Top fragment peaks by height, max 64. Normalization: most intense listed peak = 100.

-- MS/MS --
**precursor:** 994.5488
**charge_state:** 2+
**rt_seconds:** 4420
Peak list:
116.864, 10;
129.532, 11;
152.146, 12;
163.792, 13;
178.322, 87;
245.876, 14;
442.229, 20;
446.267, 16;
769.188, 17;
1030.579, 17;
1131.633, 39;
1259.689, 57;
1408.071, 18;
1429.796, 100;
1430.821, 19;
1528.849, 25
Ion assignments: y4 = 446.267; y10 = 1030.579; y11 = 1131.633; y12 = 1259.689; y14 = 1429.796; y15 = 1528.849; b5-H2O = 442.229
Peptide: LGSTTVGIQTSEGVVLAVEK
Posterior probability: 0.90
Mods: none
Chemical formula: C86H150N22O31
Monoisotopic mass: 1987.0837 Da
Error: -0.3 ppm
Neutral mass: 1987.083 Da

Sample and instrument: The study covers Yarrowia lipolytica and Rhodotorula toruloides. Conditions of this sample: strain: IFO0880; material: cells; method: label-free data-dependent acquisition, Orbitrap Fusion Lumos. enzyme=trypsin. The peptide ions were fragmented by HCD.